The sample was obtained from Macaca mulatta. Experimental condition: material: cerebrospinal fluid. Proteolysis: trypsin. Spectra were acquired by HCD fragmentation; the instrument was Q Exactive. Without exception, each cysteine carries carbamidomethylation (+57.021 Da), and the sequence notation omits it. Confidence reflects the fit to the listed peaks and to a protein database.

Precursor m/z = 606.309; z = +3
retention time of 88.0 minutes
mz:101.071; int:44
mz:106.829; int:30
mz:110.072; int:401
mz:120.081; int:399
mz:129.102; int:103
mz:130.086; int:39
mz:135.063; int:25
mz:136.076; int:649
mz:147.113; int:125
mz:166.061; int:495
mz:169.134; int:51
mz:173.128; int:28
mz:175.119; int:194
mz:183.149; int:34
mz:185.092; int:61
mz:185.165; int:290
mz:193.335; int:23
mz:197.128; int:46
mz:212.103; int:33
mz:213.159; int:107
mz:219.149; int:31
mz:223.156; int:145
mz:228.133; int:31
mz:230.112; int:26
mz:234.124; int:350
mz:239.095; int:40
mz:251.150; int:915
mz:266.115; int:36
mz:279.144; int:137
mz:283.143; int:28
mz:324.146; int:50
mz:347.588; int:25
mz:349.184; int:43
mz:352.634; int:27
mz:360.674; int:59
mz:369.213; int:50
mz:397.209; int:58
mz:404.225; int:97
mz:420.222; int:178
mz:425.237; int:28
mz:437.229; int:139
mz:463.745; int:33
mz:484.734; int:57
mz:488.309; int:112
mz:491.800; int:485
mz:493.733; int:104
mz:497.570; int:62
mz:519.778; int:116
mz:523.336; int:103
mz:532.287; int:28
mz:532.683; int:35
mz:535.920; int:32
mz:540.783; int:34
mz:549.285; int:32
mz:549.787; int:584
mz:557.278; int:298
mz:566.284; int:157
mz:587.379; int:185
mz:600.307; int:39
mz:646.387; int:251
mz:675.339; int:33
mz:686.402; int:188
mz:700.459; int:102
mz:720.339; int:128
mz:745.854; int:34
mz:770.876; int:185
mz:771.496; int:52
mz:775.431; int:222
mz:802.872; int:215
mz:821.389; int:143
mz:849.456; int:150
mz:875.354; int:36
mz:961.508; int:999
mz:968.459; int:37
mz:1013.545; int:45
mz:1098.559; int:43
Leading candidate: RVPGLYYFTYHASSR (almost certain, 99%)
Mods: none
Cleavages seen: 9 of 14
Source protein: Complement C1q B chain (C1QB, G7MHG1)
Protein's organism: Macaca mulatta
Peptide ends: one end was not made by the enzyme
Residues the ladder does not order: R1-L5
Peak labels:
imm(H)	110.07
b2-NH3(2+)	120.08
imm(Y)	136.08
y1	175.12
y5(2+)	279.14
y3	349.18
y6(2+)	360.67
y4	420.22
b7(2+)	425.24
y8(2+)	484.73
b5	523.34
b9-NH3(2+)	540.78
b9(2+)	549.29
y5	557.28
parent-H2O(3+)	600.31
b6	686.40
y6	720.34
y7	821.39
b7	849.46
y8	968.46